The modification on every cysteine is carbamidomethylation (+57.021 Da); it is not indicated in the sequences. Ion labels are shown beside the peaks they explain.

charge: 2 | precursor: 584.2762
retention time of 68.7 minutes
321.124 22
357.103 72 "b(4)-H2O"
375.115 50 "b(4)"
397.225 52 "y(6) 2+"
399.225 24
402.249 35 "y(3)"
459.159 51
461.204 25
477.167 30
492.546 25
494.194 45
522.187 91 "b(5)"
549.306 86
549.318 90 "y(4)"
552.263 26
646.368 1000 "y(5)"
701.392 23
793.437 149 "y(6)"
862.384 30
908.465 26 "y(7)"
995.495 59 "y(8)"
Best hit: GDSDFPFLNR
Estimated probability: 99%
Mods: none | Chemical formula: C52H74N14O17 | Theoretical neutral mass: 1166.5356 Da | Mass error: +1.9 ppm | Intensity explained: 81% | Neutral mass: 1166.538 Da | Cleavage: one end was not made by the enzyme | Order not fixed by the main ion series: G1-D2, L8-R10

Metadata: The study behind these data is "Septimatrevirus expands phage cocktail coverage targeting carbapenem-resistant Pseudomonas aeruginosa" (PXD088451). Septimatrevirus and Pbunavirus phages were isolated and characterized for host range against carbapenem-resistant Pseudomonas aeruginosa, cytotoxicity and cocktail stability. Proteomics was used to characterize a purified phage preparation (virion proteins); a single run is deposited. For digestion, trypsin was used. The instrument used was timsTOF HT.